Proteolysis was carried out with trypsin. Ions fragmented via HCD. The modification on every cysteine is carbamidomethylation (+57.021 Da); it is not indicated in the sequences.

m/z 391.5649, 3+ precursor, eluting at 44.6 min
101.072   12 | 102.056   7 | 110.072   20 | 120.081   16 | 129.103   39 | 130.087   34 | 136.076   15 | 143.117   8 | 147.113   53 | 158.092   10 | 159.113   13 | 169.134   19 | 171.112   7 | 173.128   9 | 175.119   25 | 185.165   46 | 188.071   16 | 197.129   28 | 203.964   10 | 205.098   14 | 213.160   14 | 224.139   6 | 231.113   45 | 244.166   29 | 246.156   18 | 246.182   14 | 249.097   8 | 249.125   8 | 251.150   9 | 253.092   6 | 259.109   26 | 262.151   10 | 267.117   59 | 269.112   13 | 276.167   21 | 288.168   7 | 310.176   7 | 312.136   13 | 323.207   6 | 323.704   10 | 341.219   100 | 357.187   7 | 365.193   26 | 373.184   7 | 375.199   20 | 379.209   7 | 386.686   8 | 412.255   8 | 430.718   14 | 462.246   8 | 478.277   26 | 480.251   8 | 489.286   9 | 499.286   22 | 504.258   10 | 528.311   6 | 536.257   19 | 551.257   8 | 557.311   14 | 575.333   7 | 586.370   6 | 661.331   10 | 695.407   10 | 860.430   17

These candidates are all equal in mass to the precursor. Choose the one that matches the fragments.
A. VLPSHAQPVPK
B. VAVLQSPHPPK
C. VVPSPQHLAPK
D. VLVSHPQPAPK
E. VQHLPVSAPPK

E; VQHLPVSAPPK.

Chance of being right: 99%
Annotation: y3 = 341.219; y1 = 147.113; y1-H2O = 129.103; y1-NH3 = 130.087; y2 = 244.166; b3 = 365.193; b4 = 478.277; y5 = 499.286; imm. H = 110.072; imm. Q = 101.072; y7 = 695.407; y4 = 412.255; b5²⁺ = 288.168; int. QHL = 379.209; y3²⁺ = 171.112; b5 = 575.333; y3-H2O = 323.207